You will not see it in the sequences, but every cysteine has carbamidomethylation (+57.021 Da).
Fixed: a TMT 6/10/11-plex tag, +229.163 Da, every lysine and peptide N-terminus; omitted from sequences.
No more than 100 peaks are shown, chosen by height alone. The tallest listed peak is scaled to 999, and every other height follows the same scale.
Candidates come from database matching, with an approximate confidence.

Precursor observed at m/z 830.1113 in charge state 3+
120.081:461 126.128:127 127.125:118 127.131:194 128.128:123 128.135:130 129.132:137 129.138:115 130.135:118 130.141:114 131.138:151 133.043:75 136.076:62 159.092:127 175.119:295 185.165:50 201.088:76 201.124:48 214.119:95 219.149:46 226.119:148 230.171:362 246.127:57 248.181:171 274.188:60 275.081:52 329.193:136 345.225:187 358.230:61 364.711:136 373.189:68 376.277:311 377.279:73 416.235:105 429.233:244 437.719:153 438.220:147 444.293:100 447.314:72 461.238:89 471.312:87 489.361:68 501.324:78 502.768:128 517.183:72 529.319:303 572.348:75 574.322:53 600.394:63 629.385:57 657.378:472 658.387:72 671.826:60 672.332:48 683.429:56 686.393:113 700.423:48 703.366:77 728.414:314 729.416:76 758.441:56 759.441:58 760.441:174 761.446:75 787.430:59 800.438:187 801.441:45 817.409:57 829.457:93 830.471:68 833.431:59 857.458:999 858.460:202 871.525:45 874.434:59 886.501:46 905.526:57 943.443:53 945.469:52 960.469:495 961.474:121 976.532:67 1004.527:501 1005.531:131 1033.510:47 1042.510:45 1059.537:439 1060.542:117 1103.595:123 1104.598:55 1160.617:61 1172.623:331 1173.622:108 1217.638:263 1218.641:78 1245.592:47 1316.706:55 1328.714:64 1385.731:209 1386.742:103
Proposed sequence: EGIQAEFVGGVLVCNNQVAVR (secure, 99%)
Modifications: only the fixed ones
Elemental formula: C105[13C]4H179N30[15N]O33S
Precursor mass error: +0.6 ppm
Cleavages seen: 19 of 20
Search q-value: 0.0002
From protein: Cleavage and polyadenylation specificity factor subunit 2 (CPSF2, Q9P2I0)
Taxon: Homo sapiens
Precursor neutral mass: 2487.312 Da
Residues the ladder does not order: E1-G2
Matched peaks:
* 857.46 = b(6)+
* 1004.53 = b(7)+
* 960.47 = y(8)+
* 657.38 = b(4)+
* 120.08 = imm(F)
* 1059.54 = y(9)+
* 230.17 = tag ion
* 1172.62 = y(10)+
* 728.41 = b(5)+
* 529.32 = b(3)+
* 175.12 = y(1)+
* 1217.64 = b(10)+
* 1385.73 = y(13)+
* 858.46 = b(6)+ isotope
* 127.13 = tag reporter
* 345.23 = y(3)+
* 800.44 = y(7)+
* 131.14 = tag reporter
* 129.13 = tag reporter
* 1005.53 = b(7)+ isotope
* 128.14 = tag reporter
* 126.13 = tag reporter
* 1103.60 = b(8)+
* 128.13 = tag reporter
* 961.47 = y(8)+ isotope
* 127.13 = tag reporter
* 130.14 = tag reporter
* 1060.54 = y(9)+ isotope
* 129.14 = tag reporter
* 130.14 = tag reporter
* 686.39 = y(6)+
* 1173.62 = y(10)+ isotope
* 416.24 = b(2)+
* 1386.74 = y(13)+ isotope
* 444.29 = y(4)+
* 214.12 = internal-VGG
* 829.46 = a(6)+
* 1218.64 = b(10)+ isotope
* 501.32 = a(3)+
* 729.42 = b(5)+ isotope
* 201.09 = internal-AE
* 133.04 = imm(C(cam))
* 572.35 = y(5)+
* 658.39 = b(4)+ isotope
* 517.18 = internal-CNNQ
* 373.19 = internal-LVC
* 976.53 = a(7)+
* 1328.71 = y(12)+
* 1160.62 = b(9)+
* 274.19 = y(2)+
* 629.39 = a(4)+
* 1316.71 = b(11)+
* 1104.60 = b(8)+ isotope
* 943.44 = y(8)-NH3+
* 275.08 = internal-CN
* 700.42 = a(5)+
* 1042.51 = y(9)-NH3+
* 801.44 = y(7)+ isotope

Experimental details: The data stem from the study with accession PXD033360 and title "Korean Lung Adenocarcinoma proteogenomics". In terms of species, the sample is from Homo sapiens. Recorded for this sample: material: lung tissue; clinical group: never-smoker lung adenocarcinoma without EGFR or ALK alteration; extract: tryptic peptides, high-pH reversed-phase fraction, global proteome; fraction: 16. The peptides result from digestion with trypsin. The mass spectrometer used was Q Exactive, with HCD as the fragmentation method.